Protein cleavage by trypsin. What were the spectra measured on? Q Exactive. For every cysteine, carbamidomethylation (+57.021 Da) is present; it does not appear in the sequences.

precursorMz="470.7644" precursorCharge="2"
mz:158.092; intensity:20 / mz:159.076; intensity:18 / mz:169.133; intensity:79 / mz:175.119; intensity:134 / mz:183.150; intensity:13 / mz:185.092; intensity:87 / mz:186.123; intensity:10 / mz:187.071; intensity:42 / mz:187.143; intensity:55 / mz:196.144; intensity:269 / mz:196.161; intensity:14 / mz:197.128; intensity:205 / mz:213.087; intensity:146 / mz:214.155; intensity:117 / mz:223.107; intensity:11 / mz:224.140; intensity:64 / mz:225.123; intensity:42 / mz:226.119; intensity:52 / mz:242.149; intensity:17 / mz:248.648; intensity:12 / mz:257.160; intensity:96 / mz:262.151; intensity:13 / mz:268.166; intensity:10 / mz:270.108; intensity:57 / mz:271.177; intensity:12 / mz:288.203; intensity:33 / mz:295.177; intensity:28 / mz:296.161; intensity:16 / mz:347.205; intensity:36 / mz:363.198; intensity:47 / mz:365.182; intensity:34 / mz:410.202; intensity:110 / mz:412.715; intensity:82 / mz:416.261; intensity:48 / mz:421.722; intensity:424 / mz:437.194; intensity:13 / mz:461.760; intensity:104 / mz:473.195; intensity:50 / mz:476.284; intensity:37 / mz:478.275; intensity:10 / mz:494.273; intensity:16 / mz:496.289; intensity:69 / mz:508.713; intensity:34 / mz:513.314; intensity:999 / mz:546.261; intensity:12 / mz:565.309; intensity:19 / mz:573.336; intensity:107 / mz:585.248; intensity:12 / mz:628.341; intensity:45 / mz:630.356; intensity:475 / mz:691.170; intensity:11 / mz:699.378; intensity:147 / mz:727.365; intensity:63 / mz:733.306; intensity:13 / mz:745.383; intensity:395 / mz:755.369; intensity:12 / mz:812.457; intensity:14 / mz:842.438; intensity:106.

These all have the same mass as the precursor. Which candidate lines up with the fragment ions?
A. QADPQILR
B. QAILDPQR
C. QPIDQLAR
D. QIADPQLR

Best fit: D
b and y ion matches: 3 for A, 3 for B, 3 for C and 9 for D.

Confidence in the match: 99%
Matched peaks: 513.31 y4, 699.38 y6, 213.09 internal DP, 175.12 y1, 214.16 a2, 410.20 b4-H2O, 461.76 p-H2O 2+, 257.16 y4 2+, 185.09 internal DP-CO, 496.29 y4-NH3, 224.14 b2-H2O, 226.12 internal PQ, 416.26 y3, 628.34 y5, 225.12 b2-NH3, 187.07 internal AD, 288.20 y2, 295.18 b3-H2O, 158.09 y1-NH3, 159.08 internal AD-CO, 242.15 b2, 296.16 b3-NH3, 812.46 y7, 248.65 y4-NH3 2+, 271.18 y2-NH3
Likely co-fragmented peptide: VPDGPLTSR, 2+, precursor 471.25. Ions: 197.13 b2, 262.15 y2, 363.20 y3, 476.28 y4, 573.34 y5, 630.36 y6, 745.38 y7, 842.44 y8